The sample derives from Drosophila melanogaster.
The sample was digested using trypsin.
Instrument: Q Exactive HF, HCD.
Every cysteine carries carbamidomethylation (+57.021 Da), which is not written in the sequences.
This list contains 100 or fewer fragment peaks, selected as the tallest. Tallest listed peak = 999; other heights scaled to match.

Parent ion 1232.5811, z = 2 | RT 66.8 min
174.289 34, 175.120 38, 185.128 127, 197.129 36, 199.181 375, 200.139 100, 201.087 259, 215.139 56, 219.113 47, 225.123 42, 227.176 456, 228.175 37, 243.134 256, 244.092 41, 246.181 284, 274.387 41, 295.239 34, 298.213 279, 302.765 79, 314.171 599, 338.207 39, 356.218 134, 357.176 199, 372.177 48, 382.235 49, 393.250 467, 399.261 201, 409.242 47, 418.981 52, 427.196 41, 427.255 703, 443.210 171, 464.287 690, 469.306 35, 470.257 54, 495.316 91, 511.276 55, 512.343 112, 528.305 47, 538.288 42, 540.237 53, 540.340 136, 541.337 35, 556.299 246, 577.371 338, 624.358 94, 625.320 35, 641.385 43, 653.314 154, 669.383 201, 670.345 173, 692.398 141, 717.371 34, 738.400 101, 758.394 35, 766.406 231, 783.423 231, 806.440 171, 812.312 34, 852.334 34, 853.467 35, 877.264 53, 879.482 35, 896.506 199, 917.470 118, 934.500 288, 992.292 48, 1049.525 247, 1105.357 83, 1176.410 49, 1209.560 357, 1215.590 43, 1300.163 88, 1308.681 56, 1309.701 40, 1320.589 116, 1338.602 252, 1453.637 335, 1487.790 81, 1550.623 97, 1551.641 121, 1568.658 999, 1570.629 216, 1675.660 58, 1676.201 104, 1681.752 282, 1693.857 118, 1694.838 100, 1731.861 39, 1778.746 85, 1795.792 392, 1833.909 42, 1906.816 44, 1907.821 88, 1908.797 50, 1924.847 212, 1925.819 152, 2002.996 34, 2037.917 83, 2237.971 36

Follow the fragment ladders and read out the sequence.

Charge 2+ and m/z 1232.5811 put the neutral mass of the precursor at 2463.148 Da.

y series from the C-terminal end, starting value H2O + H+ (19.018):
y2 246.181: +227.163 = a gap that could be K + V
y3 393.250: +147.069 = F
y4 464.287: +71.037 = A
y5 577.371: +113.084 = L/I
y6 692.398: +115.027 = D
y7 806.440: +114.042 = N
y8 934.500: +128.060 = Q
y9 1049.525: +115.025 = D
y10 1209.560: +160.035 = C(+57.02)
y11 1338.602: +129.042 = E
y12 1453.637: +115.035 = D
y13 1568.658: +115.021 = D
y14 1681.752: +113.094 = L/I
y15 1795.792: +114.040 = N
y17 2037.917: +242.125 = a gap that could be E + L/I, or K + N
The whole peptide (MH+) lies 426.24 above the last y ion, matching a gap, not read here

b series from the N-terminal end, starting value H+ (1.007):
b2 227.176: +226.169 = a gap consistent with L/I + L/I
b3 298.213: +71.037 = A
b4 427.255: +129.042 = E
b5 540.340: +113.085 = L/I
b6 669.383: +129.043 = E
b7 783.423: +114.040 = N
b8 896.506: +113.083 = L/I

Sequence with mass gaps: <gap 226.169>AELENLDDECDQNDLAF<gap 227.163>. Leu and Ile weigh the same, so both are written L.

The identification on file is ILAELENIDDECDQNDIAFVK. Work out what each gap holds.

226.169 = IL (calculated 226.168)
227.163 = VK (calculated 227.163)
Calculated mass 2463.148 Da; observed 2463.148 Da.

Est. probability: 99%
Fragment annotation: 185.128 -> internal-LA; 199.181 -> a2; 201.087 -> internal-AE; 215.139 -> internal-EL-CO; 219.113 -> internal-AF; 225.123 -> internal-EL-H2O; 227.176 -> b2; 243.134 -> internal-EL; 244.092 -> internal-EN; 246.181 -> y2; 298.213 -> b3; 314.171 -> internal-LAE; 357.176 -> internal-LEN; 372.177 -> internal-ELE; 393.250 -> y3; 399.261 -> a4; 409.242 -> b4-H2O; 427.255 -> b4; 464.287 -> y4; 512.343 -> a5; 540.340 -> b5; 577.371 -> y5; 641.385 -> a6; 669.383 -> b6; 692.398 -> y6; 766.406 -> b7-NH3; 783.423 -> b7; 806.440 -> y7; 879.482 -> b8-NH3; 896.506 -> b8; 917.470 -> y8-NH3; 934.500 -> y8; 1049.525 -> y9; 1209.560 -> y10; 1320.589 -> y11-H2O; 1338.602 -> y11; 1453.637 -> y12; 1551.641 -> y13-NH3; 1568.658 -> y13; 1681.752 -> y14; 1778.746 -> y15-NH3; 1795.792 -> y15; 1906.816 -> y16-H2O; 1907.821 -> y16-H2O iso1; 2037.917 -> y17; 2237.971 -> y19